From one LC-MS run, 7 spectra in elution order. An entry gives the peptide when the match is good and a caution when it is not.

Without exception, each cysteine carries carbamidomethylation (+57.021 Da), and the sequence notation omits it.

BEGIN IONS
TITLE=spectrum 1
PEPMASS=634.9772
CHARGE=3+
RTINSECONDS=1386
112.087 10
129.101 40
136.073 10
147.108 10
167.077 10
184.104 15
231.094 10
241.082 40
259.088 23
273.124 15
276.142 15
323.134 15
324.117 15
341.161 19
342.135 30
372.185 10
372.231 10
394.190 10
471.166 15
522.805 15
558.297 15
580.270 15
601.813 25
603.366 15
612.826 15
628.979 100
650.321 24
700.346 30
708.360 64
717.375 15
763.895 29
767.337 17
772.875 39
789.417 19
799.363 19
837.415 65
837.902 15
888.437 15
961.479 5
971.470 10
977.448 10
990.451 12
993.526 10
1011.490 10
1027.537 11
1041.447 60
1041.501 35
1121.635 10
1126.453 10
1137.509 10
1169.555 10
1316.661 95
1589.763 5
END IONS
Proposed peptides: {"QTEEVNSAVEVGEEARR": 0.90}
Bond coverage: 6 of 16
Observed mass: 1901.910 Da
Order taken from the database: Q1-T2, A8-V11, G12-R17
Fragment ions: 112.09 [R-NH3 immonium] | 342.14 [b3-NH3] | 471.17 [b4-NH3] | 558.30 [y10++] | 601.81 [y11++] | 628.98 [p-H2O+++] | 650.32 [y12-NH3++] | 700.35 [y6-NH3] | 708.36 [y13++] | 717.38 [y6] | 763.90 [y14-H2O++] | 837.42 [y15++] | 1027.54 [y9-NH3] | 1169.56 [b11-NH3] | 1316.66 [y12]

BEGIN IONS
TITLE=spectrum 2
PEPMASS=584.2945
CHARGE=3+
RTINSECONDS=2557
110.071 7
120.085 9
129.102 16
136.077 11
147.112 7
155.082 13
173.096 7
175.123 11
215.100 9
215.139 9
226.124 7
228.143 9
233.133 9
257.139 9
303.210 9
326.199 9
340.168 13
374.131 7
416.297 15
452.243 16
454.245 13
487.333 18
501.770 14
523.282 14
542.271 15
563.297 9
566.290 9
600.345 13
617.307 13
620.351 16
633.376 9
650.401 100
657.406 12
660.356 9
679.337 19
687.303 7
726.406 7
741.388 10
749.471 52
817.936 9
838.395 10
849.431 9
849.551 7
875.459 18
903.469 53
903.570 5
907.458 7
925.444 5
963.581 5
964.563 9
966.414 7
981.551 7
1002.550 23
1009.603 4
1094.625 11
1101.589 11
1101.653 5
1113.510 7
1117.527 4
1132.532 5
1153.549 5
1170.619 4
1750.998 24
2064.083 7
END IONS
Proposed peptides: no peptide assigned
Observed mass: 1749.862 Da

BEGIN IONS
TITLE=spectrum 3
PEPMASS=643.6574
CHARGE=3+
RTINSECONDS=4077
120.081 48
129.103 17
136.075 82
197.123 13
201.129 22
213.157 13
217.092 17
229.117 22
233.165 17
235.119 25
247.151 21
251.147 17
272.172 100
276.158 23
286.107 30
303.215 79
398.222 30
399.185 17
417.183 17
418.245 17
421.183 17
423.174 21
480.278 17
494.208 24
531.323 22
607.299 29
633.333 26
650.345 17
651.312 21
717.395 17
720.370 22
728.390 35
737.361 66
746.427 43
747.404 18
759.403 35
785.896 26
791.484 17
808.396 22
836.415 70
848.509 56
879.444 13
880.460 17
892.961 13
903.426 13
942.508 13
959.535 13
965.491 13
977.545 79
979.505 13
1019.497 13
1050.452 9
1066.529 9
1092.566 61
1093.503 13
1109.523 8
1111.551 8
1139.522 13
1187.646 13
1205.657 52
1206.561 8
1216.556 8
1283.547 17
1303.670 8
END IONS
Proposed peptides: {"TGAEDRTQHIISAMKDR": 0.50}
Observed mass: 1927.950 Da
Fragment ions: 418.25 [y3] | 421.18 [b8-H2O++] | 650.35 [y11++] | 728.39 [y12++] | 785.90 [y13++] | 1109.52 [b10]

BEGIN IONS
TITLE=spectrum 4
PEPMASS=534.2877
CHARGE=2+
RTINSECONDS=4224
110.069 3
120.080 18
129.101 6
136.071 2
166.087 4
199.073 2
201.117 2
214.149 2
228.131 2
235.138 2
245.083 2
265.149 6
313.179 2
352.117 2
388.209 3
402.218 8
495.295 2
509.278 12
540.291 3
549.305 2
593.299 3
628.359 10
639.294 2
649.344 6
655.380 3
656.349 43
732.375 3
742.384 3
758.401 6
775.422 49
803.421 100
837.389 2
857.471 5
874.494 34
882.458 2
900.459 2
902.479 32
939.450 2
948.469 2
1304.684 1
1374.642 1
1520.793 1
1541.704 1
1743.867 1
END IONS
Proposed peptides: unknown
Observed mass: 1066.561 Da

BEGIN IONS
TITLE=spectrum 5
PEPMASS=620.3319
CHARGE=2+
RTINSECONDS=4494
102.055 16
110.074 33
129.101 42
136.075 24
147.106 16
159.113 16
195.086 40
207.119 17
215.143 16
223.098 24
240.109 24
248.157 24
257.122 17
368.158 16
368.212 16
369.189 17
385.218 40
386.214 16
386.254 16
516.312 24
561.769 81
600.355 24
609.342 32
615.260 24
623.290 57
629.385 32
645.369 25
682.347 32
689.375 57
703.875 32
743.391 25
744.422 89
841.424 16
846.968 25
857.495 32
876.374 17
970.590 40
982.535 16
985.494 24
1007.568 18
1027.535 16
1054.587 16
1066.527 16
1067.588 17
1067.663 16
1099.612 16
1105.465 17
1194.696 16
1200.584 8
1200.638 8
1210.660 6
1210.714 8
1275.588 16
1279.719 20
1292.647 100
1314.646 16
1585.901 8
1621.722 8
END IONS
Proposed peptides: no confident match
Observed mass: 1238.649 Da

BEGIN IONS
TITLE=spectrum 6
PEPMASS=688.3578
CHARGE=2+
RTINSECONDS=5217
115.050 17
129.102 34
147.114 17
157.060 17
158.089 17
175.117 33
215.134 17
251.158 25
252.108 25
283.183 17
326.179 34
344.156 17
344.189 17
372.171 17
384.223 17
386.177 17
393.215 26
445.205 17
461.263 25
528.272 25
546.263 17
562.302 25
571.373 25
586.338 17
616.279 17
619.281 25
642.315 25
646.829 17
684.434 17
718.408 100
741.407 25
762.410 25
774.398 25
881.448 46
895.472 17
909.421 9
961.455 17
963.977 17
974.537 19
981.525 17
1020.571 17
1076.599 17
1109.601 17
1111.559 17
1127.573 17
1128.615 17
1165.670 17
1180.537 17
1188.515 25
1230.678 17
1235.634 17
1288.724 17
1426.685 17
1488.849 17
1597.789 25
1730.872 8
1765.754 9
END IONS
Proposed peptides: no confident match
Observed mass: 1374.701 Da

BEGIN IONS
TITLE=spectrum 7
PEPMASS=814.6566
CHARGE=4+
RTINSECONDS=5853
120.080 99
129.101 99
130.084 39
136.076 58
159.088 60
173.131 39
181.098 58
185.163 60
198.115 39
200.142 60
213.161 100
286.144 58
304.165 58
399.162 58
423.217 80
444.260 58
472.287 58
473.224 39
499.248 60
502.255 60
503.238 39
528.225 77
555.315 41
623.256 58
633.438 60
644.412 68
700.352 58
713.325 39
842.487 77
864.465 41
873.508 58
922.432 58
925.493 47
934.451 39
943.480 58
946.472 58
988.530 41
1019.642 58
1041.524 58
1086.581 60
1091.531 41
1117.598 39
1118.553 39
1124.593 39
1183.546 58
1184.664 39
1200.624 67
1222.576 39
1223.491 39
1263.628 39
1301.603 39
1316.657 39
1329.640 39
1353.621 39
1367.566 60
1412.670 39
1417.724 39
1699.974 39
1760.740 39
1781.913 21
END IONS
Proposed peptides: not identified
Observed mass: 3254.597 Da

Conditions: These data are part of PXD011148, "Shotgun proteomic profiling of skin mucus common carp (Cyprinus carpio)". Organism(s): Cyprinus carpio. The sample: material: skin mucus; treatment: Ichthyophthirius multifiliis exposure by cohabitation; time: 9 days post-exposure; group: exposed 9 days. The enzyme used for digestion was trypsin. Spectra from TripleTOF 5600.